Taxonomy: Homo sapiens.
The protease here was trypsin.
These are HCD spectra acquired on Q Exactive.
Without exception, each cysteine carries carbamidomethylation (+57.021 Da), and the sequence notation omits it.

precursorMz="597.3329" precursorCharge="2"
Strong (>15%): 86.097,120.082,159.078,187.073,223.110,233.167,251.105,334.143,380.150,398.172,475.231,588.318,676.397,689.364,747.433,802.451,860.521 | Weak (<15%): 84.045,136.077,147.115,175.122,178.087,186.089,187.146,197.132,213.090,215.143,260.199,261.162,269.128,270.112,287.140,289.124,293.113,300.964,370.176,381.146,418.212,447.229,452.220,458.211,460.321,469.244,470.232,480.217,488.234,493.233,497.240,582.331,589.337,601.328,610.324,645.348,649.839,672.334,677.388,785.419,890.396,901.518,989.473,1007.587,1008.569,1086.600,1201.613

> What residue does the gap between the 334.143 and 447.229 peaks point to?
Subtraction gives 113.086, which matches the residue mass of leucine or isoleucine (L/I) (113.084).

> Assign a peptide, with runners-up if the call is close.
#1 DAFLASESLIK - 99%

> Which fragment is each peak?
- 84.045: immonium E-H2O
- 86.097: immonium L/I
- 120.082: immonium F
- 147.115: y1+
- 159.078: a2+
- 187.073: b2+
- 260.199: y2+
- 334.143: b3+
- 447.229: b4+
- 460.321: y4+
- 588.318: precursor-H2O++
- 676.397: y6+
- 747.433: y7+
- 860.521: y8+
- 1007.587: y9+

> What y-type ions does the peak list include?
y1, y2, y4, y6, y7, y8 and y9.